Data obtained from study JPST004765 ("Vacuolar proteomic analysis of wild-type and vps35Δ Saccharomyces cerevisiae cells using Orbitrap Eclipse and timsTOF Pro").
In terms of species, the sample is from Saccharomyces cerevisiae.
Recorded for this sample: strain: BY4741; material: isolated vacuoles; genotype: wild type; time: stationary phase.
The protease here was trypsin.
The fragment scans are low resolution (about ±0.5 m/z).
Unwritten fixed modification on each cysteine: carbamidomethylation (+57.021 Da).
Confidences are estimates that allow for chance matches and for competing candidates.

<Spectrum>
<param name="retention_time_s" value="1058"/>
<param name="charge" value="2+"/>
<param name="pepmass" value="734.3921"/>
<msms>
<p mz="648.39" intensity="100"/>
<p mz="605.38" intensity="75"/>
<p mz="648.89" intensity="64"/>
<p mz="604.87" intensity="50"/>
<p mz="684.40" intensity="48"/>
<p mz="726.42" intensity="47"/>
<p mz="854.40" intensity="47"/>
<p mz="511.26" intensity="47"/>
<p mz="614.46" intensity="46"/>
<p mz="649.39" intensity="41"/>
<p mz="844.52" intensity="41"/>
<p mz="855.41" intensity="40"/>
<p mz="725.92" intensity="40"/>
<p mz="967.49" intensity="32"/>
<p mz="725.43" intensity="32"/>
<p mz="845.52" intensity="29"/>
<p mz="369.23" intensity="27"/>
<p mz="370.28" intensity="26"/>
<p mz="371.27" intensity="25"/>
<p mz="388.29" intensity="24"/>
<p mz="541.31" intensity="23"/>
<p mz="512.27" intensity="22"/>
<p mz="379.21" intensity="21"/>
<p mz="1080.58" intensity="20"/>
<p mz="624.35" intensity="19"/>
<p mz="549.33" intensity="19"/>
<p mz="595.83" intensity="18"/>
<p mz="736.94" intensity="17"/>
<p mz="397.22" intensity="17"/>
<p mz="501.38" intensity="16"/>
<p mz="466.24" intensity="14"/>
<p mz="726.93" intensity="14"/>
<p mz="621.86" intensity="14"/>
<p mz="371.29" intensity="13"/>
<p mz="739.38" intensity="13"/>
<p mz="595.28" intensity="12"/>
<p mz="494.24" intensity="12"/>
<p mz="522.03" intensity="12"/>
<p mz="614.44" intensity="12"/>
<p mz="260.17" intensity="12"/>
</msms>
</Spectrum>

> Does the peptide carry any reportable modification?
No modification to report.

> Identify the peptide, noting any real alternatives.
- TASHNIDDILQLK [very high, 99%]

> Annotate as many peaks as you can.
- y3 +QLK, 388.29
- y4 +L, 501.38
- y5 +I, 614.46
- y7 +DD, 844.52
- y11 2+, 648.39
- b4, 397.22
- b5 +N, 511.26
- b6 +I, 624.35
- b7 +D, 739.38
- b8 +D, 854.40
- b9 +I, 967.49
- b10 +L, 1080.58
- b4-H2O, 379.21
- b5-NH3, 494.24
- a4, 369.23
- b3 or y2, 260.17
- y10-H2O 2+ or b11-H2O 2+, 595.83
- y10 2+ or b11 2+, 604.87
- parent-H2O 2+, 725.43

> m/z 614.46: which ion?
m/z 614.46: y5, the last 5 residues (ILQLK), charge 1+.

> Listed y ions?
y3, y4, y5, y7 and y11.

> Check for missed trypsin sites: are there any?
No missed sites.